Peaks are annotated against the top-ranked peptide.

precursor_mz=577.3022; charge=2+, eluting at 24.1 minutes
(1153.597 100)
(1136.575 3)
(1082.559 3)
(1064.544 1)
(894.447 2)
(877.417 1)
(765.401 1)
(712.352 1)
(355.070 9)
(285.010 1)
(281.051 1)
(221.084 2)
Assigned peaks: 712.352 (y7), 765.401 (b6), 894.447 (b7 +E), 1064.544 (b9 +VA), 877.417 (b7-17), 1153.597 (prec)
Rank 1: RERPPEEVAA
Conf.: fairly confident
Formula: C48H80N16O17
Mass error: +1.0 ppm
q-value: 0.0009
Protein: MICOS complex subunit MIC60 (IMMT, Q16891)
Residues: 195-204
Order not fixed by the main ion series: R1-R3, P4-E6, V8-A9

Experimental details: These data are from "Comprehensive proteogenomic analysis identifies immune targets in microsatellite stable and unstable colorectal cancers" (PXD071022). Species of origin: Homo sapiens. Prep note: protease digestion skipped. Instrument of acquisition: Orbitrap Ascend.